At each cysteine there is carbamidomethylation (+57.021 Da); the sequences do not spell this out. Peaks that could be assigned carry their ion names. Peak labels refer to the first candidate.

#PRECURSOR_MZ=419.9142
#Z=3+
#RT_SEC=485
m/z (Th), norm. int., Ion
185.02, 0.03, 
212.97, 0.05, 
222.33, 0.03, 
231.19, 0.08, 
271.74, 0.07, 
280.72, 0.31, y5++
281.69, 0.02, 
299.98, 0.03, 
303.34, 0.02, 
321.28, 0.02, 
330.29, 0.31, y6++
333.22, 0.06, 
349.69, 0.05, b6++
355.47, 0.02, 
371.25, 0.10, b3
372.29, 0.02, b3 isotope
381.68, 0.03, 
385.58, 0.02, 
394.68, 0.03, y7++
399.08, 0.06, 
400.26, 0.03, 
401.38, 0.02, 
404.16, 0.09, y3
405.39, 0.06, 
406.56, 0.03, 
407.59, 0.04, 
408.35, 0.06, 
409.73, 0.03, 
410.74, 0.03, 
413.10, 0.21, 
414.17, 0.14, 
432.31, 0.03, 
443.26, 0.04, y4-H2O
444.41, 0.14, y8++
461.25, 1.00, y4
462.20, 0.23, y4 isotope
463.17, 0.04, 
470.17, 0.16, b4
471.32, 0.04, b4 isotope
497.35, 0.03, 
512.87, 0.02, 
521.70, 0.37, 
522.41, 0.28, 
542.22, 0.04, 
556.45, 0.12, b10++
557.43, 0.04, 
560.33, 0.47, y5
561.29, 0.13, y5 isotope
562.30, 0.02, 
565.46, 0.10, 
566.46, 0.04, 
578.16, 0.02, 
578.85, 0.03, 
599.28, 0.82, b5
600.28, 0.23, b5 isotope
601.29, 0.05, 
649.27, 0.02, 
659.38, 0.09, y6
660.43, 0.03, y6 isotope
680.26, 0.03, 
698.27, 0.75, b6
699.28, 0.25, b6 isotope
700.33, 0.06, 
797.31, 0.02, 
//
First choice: RVDVEVVGTRK, probability 0.99
Modifications: none
Molecular formula: C53H96N18O17
Monoisotopic mass: 1256.7201 Da
Explained intensity: 69%
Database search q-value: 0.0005
Stretches of unproven order: R1-D3, T9-R10

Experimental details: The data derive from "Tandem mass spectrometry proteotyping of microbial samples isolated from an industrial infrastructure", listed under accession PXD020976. The digestion used trypsin. These spectra were measured on LTQ Orbitrap. Expect fragment mass errors of up to 0.5 m/z.